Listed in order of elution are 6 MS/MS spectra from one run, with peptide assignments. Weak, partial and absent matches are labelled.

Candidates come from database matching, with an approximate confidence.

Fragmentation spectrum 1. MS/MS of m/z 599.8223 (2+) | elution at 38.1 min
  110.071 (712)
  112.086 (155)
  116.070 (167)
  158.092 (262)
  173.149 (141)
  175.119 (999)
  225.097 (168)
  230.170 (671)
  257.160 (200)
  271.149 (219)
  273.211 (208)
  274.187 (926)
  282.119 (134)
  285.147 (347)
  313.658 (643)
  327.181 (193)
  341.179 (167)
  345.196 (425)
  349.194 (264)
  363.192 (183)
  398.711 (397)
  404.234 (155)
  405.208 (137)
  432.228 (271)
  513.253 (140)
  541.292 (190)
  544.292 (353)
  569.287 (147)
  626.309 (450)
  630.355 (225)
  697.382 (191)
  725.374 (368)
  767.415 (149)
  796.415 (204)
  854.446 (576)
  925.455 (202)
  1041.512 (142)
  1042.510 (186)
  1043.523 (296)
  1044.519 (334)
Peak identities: 175.119: y1 +R, 274.187: y2 +V, 630.355: y6, 767.415: y7 +H, 854.446: y8 +S, 345.196: b1 +(tmt)-D, 432.228: b2 +S, 569.287: b3 +H, 925.455: b7, 158.092: y1-NH3, 257.160: y2-NH3, 404.234: a2, 541.292: a3, 225.097: internal-SH, 110.071: immonium H, 112.086: immonium R-NH3, 230.170: whole tag
Best match: (tmt)-DSHASTPVR (very low, 25%); else (tmt)-DSAHSTPVR (very low, 10%)

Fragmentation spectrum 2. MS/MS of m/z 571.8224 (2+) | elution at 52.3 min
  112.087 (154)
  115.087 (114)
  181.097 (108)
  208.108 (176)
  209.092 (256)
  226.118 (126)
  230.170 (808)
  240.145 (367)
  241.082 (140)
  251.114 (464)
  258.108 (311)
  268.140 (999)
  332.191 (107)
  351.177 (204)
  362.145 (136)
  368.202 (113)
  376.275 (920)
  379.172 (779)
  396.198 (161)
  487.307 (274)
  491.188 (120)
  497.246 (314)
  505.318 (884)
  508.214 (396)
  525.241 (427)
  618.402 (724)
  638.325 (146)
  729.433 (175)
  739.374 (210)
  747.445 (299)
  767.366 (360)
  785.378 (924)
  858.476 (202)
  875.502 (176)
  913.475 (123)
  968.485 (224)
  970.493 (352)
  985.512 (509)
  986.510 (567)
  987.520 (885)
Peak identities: 376.275: y1 +K(tmt), 505.318: y2 +E, 638.325: b6, 767.366: b7 +E, 487.307: y2-H2O, 739.374: a7, 112.087: immonium R-NH3, 230.170: whole tag
Best match: (ac)-AAAPREEK(tmt) (very low, 30%)

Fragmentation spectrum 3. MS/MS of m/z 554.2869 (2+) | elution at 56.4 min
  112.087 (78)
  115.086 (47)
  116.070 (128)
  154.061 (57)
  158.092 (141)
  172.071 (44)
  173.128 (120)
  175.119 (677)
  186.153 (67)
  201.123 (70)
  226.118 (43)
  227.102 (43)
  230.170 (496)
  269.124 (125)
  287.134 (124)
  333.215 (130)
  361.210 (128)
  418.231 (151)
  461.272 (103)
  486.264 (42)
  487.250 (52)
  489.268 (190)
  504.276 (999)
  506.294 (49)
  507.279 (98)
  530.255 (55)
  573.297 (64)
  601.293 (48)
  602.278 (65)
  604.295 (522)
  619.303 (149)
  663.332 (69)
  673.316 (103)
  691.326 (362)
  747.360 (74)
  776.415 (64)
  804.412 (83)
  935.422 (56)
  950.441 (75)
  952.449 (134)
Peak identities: 175.119: y1 +R, 504.276: y4 +ISE, 747.360: y6 +DQ, 361.210: b1 +(tmt)-M, 604.295: b3 +DQ, 804.412: b5 +IS, 158.092: y1-NH3, 287.134: y2-NH3, 486.264: y4-H2O, 487.250: y4-NH3, 333.215: a1, 776.415: a5, 173.128: internal-IS-CO, 201.123: internal-IS, 112.087: immonium R-NH3, 230.170: whole tag
Best match: (tmt)-MDQISER (low, 50%); else (tmt)-GMEGSLER (very low, 10%)

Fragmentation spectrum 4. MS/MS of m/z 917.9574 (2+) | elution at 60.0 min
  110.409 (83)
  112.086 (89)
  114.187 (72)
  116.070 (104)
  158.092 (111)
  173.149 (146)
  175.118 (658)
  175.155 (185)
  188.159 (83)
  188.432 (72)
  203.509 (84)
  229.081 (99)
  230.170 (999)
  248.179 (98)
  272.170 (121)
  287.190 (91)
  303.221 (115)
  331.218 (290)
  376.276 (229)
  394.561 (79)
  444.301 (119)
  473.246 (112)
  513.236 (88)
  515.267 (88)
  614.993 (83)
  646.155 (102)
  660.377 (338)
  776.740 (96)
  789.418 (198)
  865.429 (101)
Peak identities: no ion series assigned
Best match: not identified

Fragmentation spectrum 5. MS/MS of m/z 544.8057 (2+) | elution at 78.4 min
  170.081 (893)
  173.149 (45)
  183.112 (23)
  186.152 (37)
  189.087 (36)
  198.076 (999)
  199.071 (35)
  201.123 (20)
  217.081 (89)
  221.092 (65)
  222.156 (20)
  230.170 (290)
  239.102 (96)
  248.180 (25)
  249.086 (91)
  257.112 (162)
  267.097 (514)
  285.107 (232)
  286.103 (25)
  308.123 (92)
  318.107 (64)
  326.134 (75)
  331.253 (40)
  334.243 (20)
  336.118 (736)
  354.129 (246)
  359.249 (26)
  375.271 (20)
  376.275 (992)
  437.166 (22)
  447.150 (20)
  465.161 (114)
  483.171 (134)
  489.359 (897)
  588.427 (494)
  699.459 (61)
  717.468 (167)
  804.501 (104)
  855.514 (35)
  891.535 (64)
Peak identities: 376.275: y1 +K(tmt), 588.427: y3 +LV, 717.468: y4 +E, 359.249: y1-NH3, 699.459: y4-H2O, 354.129: b3-H2O, 483.171: b4-H2O, 230.170: whole tag
Best match: (ac)-EEAELVK(tmt) (low, 55%)

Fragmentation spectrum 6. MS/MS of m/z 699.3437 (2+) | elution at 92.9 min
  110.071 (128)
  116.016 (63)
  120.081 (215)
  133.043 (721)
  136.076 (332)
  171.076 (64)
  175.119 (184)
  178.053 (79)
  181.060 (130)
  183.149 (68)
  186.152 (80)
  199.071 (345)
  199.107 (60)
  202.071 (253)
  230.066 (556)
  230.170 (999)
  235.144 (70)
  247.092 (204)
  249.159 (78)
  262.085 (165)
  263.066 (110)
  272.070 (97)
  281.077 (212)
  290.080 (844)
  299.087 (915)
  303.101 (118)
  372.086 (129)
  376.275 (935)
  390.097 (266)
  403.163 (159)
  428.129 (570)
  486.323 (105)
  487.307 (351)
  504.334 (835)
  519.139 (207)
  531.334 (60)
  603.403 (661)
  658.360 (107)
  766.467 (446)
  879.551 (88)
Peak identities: no ion series assigned
Best match: none found

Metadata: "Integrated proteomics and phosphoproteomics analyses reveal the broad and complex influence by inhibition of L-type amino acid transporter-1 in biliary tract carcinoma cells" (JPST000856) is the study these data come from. The biological material was derived from Homo sapiens. Experimental condition: strain: KKU-055; material: biliary tract cancer cells; extract: whole proteome. The protease here was trypsin. Analysis was carried out on Q Exactive.